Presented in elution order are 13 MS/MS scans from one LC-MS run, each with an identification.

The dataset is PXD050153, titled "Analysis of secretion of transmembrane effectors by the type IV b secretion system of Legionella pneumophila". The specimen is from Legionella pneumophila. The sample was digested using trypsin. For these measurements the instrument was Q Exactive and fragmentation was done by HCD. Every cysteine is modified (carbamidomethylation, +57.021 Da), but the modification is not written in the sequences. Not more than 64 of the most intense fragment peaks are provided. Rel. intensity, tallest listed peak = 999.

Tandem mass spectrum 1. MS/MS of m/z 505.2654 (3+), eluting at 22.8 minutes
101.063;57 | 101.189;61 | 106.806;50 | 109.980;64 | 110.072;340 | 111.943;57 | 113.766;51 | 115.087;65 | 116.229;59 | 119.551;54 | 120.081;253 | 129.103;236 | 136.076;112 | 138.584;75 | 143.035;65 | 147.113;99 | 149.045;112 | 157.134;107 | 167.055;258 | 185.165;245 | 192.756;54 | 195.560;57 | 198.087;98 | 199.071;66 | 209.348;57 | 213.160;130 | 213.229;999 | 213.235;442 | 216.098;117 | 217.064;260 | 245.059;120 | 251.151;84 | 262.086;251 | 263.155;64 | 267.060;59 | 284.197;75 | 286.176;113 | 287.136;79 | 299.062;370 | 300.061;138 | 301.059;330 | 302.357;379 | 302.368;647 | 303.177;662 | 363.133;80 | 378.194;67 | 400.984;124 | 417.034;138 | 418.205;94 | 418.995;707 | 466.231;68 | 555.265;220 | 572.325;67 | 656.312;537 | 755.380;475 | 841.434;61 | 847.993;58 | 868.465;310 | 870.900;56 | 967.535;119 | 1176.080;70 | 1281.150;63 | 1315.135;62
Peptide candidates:
  M(ox)NTALVIVTHDQR (prob. 0.99)
Fragment matches:
Imm-H	110.072
b2-CH4SO	198.087
b2-NH3	245.059
b2	262.086
int(ALV)	284.197
int(TAL)	286.176
int(NTA)	287.136
y2	303.177
b3	363.133
y6^2	378.194
y3	418.205
y4	555.265
y5	656.312
y6	755.380
y7	868.465
y8	967.535

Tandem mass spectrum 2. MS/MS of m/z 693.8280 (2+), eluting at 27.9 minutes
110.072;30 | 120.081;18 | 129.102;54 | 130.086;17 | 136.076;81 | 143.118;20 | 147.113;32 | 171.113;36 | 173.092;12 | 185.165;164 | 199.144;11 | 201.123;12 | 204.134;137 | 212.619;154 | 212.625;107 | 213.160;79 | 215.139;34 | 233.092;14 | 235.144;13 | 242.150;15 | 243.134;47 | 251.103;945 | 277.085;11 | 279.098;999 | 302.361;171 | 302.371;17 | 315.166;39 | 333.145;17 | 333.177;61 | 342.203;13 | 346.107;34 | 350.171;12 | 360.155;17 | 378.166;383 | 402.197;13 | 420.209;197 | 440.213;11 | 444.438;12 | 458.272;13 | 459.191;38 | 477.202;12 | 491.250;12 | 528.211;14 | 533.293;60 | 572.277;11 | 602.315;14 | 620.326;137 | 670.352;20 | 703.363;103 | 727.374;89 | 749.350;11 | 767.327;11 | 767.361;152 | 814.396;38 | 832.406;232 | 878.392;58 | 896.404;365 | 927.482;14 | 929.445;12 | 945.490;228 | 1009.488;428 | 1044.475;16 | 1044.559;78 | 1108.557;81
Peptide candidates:
  DYVIEM(ox)SLSEGK (prob. 0.99)
Fragment matches:
y1-H2O	129.102
y1-NH3	130.086
Imm-Y	136.076
y1	147.113
int(VI-CO)	185.165
int(SL)	201.123
y2	204.134
int(VI)	213.160
int(IE-CO)	215.139
int(IE)	243.134
a2	251.103
int(EM(ox))	277.085
b2	279.098
y3-H2O	315.166
y3	333.177
int(VIE)	342.203
a3	350.171
b3-H2O	360.155
b3	378.166
y4-H2O	402.197
y4	420.209
int(IEM(ox)S)	477.202
b4	491.250
y5	533.293
y6-H2O	602.315
y6	620.326
y7-CH4SO	703.363
y7-H2O	749.350
b6	767.327
y7	767.361
y8-CH4SO	832.406
y8-H2O	878.392
y8	896.404
y9-CH4SO	945.490
y9	1009.488
y10-CH4SO	1044.559
y10	1108.557

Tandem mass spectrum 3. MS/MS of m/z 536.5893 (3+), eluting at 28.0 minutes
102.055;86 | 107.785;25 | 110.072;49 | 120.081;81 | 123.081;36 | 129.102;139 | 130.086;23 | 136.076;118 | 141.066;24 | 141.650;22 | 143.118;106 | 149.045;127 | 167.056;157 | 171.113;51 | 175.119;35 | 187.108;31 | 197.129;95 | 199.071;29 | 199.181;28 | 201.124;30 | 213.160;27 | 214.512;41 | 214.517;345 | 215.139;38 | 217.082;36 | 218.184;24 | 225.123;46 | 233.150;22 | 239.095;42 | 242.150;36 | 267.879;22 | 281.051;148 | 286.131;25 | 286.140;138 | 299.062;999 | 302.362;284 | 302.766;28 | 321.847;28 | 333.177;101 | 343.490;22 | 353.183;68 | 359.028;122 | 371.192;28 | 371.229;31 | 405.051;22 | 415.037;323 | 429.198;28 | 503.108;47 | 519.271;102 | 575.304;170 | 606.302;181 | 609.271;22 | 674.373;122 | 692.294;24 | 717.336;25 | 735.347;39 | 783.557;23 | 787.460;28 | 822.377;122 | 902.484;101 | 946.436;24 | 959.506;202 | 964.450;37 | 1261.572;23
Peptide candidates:
  ELQLCAASESACIR (prob. 0.90)
Fragment matches:
a1	102.055
y1	175.119
a2	215.139
b2-H2O	225.123
b3-H2O	353.183
b3	371.192
y4	519.271
y5	606.302
y6-H2O	717.336
y6	735.347
y7	822.377
y9-H2O	946.436
y9	964.450
Probably co-isolated: LGDLVLEGEK, charge 2, m/z 536.80; its peaks: b2 171.113, b3 286.140, y3 333.177, y5 575.304, y6 674.373, y7 787.460, y8 902.484, y9 959.506

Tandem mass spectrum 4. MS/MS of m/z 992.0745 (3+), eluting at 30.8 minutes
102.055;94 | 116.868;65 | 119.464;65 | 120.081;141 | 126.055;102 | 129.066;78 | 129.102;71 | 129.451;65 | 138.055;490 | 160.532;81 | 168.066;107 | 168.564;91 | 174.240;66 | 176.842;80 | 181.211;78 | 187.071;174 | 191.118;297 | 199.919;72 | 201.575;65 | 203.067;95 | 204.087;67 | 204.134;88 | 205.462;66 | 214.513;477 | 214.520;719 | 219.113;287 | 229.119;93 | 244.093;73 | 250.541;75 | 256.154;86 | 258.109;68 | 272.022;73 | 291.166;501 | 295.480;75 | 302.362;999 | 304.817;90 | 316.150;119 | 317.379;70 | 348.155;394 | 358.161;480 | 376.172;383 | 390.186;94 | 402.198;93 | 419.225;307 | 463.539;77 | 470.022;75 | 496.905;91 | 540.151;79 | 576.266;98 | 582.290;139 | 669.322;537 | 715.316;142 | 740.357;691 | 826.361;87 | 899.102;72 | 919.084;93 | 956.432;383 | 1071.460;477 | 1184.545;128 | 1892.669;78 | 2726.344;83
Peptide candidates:
  FAELDSYDM(ox)DQAGESDLDSEASYQSGK (prob. 0.99)
Fragment matches:
Imm-E	102.055
Imm-F	120.081
int(AG)	129.066
y1-H2O	129.102
int(GE)	187.071
a2	191.118
int(DS)	203.067
y2	204.134
b2	219.113
int(LD)	229.119
int(DQ)	244.093
int(AGE)	258.109
y3	291.166
int(LDS)	316.150
b3	348.155
int(ELD)	358.161
y4-NH3	402.198
y4	419.225
b5	576.266
y5	582.290
y6	669.322
y7	740.357
b7	826.361
y9	956.432
y10	1071.460
y11	1184.545

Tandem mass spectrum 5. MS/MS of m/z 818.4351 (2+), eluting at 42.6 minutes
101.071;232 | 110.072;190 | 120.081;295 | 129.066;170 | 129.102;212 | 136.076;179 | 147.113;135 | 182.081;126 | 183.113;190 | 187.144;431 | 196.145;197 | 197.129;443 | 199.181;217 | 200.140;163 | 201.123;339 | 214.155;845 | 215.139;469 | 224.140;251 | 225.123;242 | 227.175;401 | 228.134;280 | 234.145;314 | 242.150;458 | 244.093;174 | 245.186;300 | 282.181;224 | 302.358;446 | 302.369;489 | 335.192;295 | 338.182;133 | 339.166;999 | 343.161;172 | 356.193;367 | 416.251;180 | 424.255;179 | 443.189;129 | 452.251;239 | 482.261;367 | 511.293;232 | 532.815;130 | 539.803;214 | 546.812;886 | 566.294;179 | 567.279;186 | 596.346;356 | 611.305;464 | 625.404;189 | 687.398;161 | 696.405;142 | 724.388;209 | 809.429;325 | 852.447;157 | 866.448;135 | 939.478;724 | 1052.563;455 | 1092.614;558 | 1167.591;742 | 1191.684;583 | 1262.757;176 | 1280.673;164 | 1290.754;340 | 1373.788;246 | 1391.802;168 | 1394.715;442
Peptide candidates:
  QLNLDLSQIEFTSK (prob. 0.99)
Fragment matches:
a1	101.071
Imm-F	120.081
y1-H2O	129.102
y1	147.113
int(LS-H2O)	183.113
int(LN-CO)	200.140
int(LS)	201.123
a2	214.155
b2-H2O	224.140
b2-NH3	225.123
int(LN)	228.134
y2	234.145
b2	242.150
y3	335.192
b3-H2O	338.182
b3-NH3	339.166
int(NLD)	343.161
b3	356.193
b4-NH3	452.251
y4	482.261
b5-H2O	566.294
b5-NH3	567.279
y5	611.305
y6	724.388
precursor-H2O^2	809.429
y7	852.447
y8	939.478
y9	1052.563
y10	1167.591
y11	1280.673
y12	1394.715

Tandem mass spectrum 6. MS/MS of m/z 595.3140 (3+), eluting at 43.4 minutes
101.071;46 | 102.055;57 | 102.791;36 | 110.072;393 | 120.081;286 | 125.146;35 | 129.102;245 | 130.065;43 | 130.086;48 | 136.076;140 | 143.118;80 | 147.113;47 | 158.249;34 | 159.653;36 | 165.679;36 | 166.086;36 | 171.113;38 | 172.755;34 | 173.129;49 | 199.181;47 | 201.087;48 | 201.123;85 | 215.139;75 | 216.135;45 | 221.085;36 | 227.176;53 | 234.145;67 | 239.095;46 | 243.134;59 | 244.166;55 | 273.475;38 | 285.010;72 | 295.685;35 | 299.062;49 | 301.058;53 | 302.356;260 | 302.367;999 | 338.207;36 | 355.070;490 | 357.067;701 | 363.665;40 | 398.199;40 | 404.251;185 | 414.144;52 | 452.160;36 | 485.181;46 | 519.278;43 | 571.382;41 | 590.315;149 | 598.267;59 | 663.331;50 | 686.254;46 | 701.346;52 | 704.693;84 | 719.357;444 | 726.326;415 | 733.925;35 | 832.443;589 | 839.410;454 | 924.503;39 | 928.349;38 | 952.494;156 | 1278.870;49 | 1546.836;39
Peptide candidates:
  M(ox)EHALQLIIEADGLSK (prob. 0.98)
Fragment matches:
Imm-Q	101.071
Imm-E	102.055
Imm-H	110.072
y1-H2O	129.102
y1-NH3	130.086
y1	147.113
y2-H2O	216.135
y2	234.145
b6^2	363.665
y4	404.251
b3	414.144
b4	485.181
y5	519.278
y6	590.315
b5	598.267
y7-H2O	701.346
y7	719.357
b6	726.326
y8	832.443
b7	839.410
a8	924.503
b8	952.494

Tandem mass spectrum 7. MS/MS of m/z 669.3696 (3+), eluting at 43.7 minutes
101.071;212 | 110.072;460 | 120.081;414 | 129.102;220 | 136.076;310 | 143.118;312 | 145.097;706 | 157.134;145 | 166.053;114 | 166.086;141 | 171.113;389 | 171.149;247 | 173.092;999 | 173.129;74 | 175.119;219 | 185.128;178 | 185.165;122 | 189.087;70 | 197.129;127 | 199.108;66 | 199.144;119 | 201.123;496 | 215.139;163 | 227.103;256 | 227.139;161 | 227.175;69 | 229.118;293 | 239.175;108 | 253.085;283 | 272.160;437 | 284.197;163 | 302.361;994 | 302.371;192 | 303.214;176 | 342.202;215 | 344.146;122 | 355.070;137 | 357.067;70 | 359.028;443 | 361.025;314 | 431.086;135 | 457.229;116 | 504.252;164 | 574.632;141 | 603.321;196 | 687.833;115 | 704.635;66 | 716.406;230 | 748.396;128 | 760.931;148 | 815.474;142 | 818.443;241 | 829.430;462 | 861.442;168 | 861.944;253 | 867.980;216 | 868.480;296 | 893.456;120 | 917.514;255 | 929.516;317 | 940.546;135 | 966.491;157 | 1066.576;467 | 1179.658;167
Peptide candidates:
  TAVVDVELLHNVIVQNSR (prob. 0.90)
Fragment matches:
Imm-Q	101.071
Imm-H	110.072
a2	145.097
b2	173.092
y1	175.119
b3	272.160
int(VEL)	342.202
int(DVE)	344.146
int(DVEL)	457.229
y4	504.252
y5	603.321
y6	716.406
y13^2	760.931
y7	815.474
y14^2	818.443
y15^2	867.980
y15^2 isotope	868.480
y16^2	917.514
y8	929.516
y9	1066.576
y10	1179.658

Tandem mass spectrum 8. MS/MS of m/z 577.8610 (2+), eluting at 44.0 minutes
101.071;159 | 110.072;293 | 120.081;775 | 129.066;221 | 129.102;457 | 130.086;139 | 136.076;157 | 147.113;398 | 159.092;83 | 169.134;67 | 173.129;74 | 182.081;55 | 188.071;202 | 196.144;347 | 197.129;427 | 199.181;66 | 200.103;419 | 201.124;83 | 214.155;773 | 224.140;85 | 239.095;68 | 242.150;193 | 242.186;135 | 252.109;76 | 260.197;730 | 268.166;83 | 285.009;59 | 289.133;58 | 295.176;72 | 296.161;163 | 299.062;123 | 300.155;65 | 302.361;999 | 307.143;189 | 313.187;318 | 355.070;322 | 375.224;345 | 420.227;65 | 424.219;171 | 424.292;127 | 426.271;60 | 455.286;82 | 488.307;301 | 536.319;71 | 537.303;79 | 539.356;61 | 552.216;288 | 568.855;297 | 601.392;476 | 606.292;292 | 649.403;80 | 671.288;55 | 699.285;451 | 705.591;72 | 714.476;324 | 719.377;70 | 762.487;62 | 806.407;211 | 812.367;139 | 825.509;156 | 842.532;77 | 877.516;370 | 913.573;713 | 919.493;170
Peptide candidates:
  QIAQLLIDLK (prob. 0.99)
Fragment matches:
a1	101.071
y1-H2O	129.102
y1-NH3	130.086
y1	147.113
int(AQ)	200.103
a2	214.155
b2-H2O	224.140
b2	242.150
y2-H2O	242.186
y2	260.197
b3-H2O	295.176
b3-NH3	296.161
b3	313.187
y3	375.224
b4-NH3	424.219
int(IAQL)	426.271
int(LLID)	455.286
y4	488.307
b5-H2O	536.319
b5-NH3	537.303
precursor-H2O^2	568.855
y5	601.392
b6-H2O	649.403
y6	714.476
b7-H2O	762.487
y7-NH3	825.509
y7	842.532
b8-H2O	877.516
y8	913.573

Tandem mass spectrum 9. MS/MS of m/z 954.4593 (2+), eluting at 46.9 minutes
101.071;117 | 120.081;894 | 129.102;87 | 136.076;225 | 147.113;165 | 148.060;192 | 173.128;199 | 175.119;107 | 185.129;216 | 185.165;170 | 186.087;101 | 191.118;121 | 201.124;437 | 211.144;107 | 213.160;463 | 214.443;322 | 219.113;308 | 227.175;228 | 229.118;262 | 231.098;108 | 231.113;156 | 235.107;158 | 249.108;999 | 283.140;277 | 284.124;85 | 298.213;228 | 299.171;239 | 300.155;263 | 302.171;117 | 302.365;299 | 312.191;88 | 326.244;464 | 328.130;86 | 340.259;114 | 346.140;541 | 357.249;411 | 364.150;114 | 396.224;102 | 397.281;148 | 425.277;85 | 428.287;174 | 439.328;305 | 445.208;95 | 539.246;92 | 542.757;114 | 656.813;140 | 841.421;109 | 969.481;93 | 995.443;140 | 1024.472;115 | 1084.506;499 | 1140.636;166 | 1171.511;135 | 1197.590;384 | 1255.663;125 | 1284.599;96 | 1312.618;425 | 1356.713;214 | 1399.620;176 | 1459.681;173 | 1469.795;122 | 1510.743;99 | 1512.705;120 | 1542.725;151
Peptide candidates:
  AFVSLHADQDIDFTVTE (prob. 0.99)
Fragment matches:
Imm-Q	101.071
Imm-F	120.081
y1	148.060
a2	191.118
b2	219.113
y2-H2O	231.098
y2	249.108
int(TVT)	302.171
int(DFT-H2O)	346.140
int(DFT)	364.150
b10^2	542.757
b12^2	656.813
b8	841.421
b9	969.481
b10	1084.506
b11	1197.590
b12	1312.618
b13	1459.681
b14-H2O	1542.725
Probably co-isolated: VIILLTDGANNSGVLAPLK, charge 2, m/z 954.56; its peaks: y1 147.113, b2 213.160, b3 326.244, y3 357.249, y4 428.287, b4 439.328, y12 1140.636, y13 1255.663, y14 1356.713, y15 1469.795

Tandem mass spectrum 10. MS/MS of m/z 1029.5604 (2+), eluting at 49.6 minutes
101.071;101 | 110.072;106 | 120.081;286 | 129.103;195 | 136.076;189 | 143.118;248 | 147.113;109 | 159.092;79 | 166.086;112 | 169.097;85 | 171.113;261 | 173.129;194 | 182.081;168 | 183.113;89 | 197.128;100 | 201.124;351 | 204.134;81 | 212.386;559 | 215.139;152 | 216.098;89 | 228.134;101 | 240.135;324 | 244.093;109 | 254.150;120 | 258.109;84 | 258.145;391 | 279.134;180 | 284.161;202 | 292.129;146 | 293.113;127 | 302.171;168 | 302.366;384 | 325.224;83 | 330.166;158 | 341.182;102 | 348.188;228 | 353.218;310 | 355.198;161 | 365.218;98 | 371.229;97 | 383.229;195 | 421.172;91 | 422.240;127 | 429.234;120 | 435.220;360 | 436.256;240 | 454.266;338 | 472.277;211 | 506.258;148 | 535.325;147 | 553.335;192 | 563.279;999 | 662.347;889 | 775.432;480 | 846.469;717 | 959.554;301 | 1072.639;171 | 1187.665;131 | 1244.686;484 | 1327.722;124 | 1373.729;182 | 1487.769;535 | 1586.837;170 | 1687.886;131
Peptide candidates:
  AVSLTVNEGDLLAIVGASGSGK (prob. 0.99)
Fragment matches:
y1-H2O	129.103
a2	143.118
y1	147.113
b2	171.113
int(SL-CO)	173.129
int(SL-H2O)	183.113
int(LT-H2O)	197.128
int(SL)	201.124
y2	204.134
int(LT)	215.139
int(GAS)	216.098
int(VGA)	228.134
b3-H2O	240.135
int(NE)	244.093
b3	258.145
int(SLT-H2O)	284.161
int(SLT)	302.171
y4	348.188
b4-H2O	353.218
b4	371.229
y5	435.220
b5-H2O	454.266
b5	472.277
y6	506.258
b6-H2O	553.335
y7	563.279
y8	662.347
y9	775.432
y10	846.469
y11	959.554
y12	1072.639
y13	1187.665
y14	1244.686
y15	1373.729
y16	1487.769
y17	1586.837
y18	1687.886

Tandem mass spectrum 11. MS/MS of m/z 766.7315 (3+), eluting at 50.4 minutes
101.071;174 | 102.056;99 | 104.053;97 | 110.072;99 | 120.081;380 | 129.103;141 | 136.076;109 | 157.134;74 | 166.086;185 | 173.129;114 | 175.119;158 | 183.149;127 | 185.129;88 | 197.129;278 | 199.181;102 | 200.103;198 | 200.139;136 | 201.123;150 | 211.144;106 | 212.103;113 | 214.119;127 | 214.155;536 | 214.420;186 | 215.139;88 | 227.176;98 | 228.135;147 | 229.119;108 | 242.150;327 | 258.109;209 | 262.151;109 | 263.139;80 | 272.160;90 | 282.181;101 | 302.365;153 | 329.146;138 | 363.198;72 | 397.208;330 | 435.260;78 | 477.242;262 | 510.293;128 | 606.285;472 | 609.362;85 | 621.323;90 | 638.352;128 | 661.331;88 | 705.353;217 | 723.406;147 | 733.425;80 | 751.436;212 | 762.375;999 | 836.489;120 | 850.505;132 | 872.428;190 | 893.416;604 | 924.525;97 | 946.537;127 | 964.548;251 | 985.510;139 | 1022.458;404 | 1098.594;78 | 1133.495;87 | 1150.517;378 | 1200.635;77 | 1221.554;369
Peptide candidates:
  QLPIADLVNIAQEMGVENTSR (prob. 0.99)
Fragment matches:
a1	101.071
Imm-E	102.056
Imm-M	104.053
int(IA-CO)	157.134
y1	175.119
int(LP-CO)	183.149
int(IA)	185.129
int(AQ)	200.103
int(NI-CO)	200.139
int(DL-CO)	201.123
int(LP)	211.144
int(VN)	214.119
a2	214.155
int(NI)	228.135
int(DL)	229.119
b2	242.150
int(QE)	258.109
y2	262.151
int(PIA)	282.181
int(AQE)	329.146
y3	363.198
int(PIAD)	397.208
b4-NH3	435.260
y4	477.242
int(PIADL)	510.293
y5	606.285
int(PIADLV)	609.362
b6-NH3	621.323
b6	638.352
y6	705.353
b7-H2O	733.425
b7	751.436
y7	762.375
b8	850.505
y8	893.416
b9-H2O	946.537
b9	964.548
y9	1022.458
y10-NH3	1133.495
y10	1150.517
y11	1221.554

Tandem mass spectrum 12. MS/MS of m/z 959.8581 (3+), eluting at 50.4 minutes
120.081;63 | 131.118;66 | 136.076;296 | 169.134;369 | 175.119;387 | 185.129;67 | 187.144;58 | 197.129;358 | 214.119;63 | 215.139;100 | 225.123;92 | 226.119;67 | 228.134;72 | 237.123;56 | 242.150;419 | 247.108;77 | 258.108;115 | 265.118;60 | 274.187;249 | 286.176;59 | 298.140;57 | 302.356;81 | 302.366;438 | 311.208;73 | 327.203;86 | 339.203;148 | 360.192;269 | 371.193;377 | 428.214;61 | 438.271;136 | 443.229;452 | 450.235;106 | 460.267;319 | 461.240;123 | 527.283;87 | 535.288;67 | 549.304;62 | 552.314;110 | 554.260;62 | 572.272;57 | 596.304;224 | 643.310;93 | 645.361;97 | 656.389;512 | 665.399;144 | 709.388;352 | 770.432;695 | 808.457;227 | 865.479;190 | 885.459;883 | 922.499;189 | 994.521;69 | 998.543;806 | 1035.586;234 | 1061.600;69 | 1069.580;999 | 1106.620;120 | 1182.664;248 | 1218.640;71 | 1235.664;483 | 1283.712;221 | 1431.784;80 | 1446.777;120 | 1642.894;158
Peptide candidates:
  IQEPGAIVNIAEPVYTLAIDNPVWVR (prob. 0.99)
Fragment matches:
Imm-Y	136.076
int(PV-CO)	169.134
y1	175.119
int(AI)	185.129
int(TL-CO)	187.144
int(PV)	197.129
int(VN)	214.119
int(TL)	215.139
b2-NH3	225.123
int(PGA)	226.119
int(NI)	228.134
int(YT-CO)	237.123
b2	242.150
int(YT-H2O)	247.108
int(QE)	258.108
int(YT)	265.118
y2	274.187
int(TLA)	286.176
int(AEP)	298.140
int(IVN)	327.203
int(PGAI)	339.203
int(PVY)	360.192
b3	371.193
int(NIAE)	428.214
int(PGAIV)	438.271
y7^2	443.229
b4-H2O	450.235
y3	460.267
int(PVYT)	461.240
int(PGAIVN)	552.314
b6	596.304
int(PVYTLA)	645.361
y5	656.389
b7	709.388
y6	770.432
b8	808.457
y7	885.459
b9	922.499
y8	998.543
b10	1035.586
y9	1069.580
b11	1106.620
y10	1182.664
b12-NH3	1218.640
b12	1235.664
y11	1283.712
b14	1431.784
y12	1446.777
y14	1642.894

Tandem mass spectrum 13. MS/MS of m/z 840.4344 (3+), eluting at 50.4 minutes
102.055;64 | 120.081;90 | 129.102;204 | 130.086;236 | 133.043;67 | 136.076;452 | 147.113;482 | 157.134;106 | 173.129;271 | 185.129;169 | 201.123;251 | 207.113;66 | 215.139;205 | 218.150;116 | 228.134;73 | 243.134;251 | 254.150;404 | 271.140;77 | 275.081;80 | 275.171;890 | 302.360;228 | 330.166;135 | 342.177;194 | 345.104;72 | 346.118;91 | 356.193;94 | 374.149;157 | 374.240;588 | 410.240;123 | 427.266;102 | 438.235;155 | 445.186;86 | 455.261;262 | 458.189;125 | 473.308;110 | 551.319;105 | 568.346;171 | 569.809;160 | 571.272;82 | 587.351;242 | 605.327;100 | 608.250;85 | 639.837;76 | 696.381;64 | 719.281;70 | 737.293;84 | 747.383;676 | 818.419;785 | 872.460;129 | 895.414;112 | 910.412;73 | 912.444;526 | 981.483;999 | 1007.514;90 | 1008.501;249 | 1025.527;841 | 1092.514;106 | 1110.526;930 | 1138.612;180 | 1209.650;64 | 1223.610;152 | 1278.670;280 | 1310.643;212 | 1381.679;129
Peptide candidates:
  IAGNVINDDILASIEYACNVVGAK (prob. 0.99)
Fragment matches:
Imm-E	102.055
y1-H2O	129.102
y1-NH3	130.086
Imm-C(cam)	133.043
Imm-Y	136.076
y1	147.113
a2	157.134
b2	185.129
y2-NH3	201.123
int(IE-CO)	215.139
y2	218.150
int(IN)	228.134
int(IE)	243.134
int(GNV)	271.140
int(CN)	275.081
y3	275.171
int(SIE)	330.166
int(AGNV)	342.177
int(NDD)	345.104
int(ACN)	346.118
b4	356.193
int(CNV)	374.149
y4	374.240
a5	427.266
b5-NH3	438.235
int(ACNV)	445.186
b5	455.261
int(INDD)	458.189
y5	473.308
b6-NH3	551.319
b6	568.346
y6	587.351
y7	747.383
y8	818.419
b9-NH3	895.414
b9	912.444
y9	981.483
b10-H2O	1007.514
b10-NH3	1008.501
b10	1025.527
y10-H2O	1092.514
y10	1110.526
b11	1138.612
b12	1209.650
y11	1223.610
b13-H2O	1278.670
y12	1310.643
y13	1381.679